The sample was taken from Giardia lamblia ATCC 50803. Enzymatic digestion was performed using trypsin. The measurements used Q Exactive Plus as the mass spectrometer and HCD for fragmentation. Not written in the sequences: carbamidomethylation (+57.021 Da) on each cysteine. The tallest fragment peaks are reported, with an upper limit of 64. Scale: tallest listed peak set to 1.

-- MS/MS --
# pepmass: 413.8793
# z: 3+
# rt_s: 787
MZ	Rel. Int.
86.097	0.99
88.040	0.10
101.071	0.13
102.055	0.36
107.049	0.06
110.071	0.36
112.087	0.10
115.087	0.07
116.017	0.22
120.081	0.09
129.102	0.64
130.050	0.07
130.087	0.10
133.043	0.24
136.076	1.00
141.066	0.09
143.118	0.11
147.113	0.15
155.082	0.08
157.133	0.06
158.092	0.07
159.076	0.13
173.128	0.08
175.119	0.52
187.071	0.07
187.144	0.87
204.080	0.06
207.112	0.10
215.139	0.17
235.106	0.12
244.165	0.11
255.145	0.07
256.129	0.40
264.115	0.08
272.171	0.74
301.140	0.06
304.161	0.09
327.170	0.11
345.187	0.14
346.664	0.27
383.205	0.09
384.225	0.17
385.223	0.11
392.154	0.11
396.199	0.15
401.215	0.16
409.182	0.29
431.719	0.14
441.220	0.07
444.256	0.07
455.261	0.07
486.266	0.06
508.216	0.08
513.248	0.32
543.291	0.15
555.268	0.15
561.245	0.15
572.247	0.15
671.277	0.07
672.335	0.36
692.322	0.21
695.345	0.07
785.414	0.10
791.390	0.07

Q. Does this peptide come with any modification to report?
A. Negative.

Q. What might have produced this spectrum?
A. TLYAVHNHER
Reliability: high, 99%

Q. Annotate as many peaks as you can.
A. {"imm L/I": 86.097, "imm E": 102.055, "imm H": 110.071, "imm R-NH3": 112.087, "imm Y": 136.076, "y1-NH3": 158.092, "y1": 175.119, "a2": 187.144, "int(YA-CO)": 207.112, "b2": 215.139, "int(YA)": 235.106, "y2": 304.161, "y5^2+": 346.664, "y6^2+": 396.199, "y7^2+": 431.719, "y3": 441.220, "y8^2+": 513.248, "y4": 555.268, "y5": 692.322, "y6": 791.390}

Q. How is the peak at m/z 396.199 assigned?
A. mz=396.199; ion=y6^2+; description=the last 6 residues (VHNHER), charge 2+

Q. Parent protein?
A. 1,4-alpha-glucan branching enzyme (GL50803_0015823, A8BTX4, Giardia intestinalis), residues 180 to 189.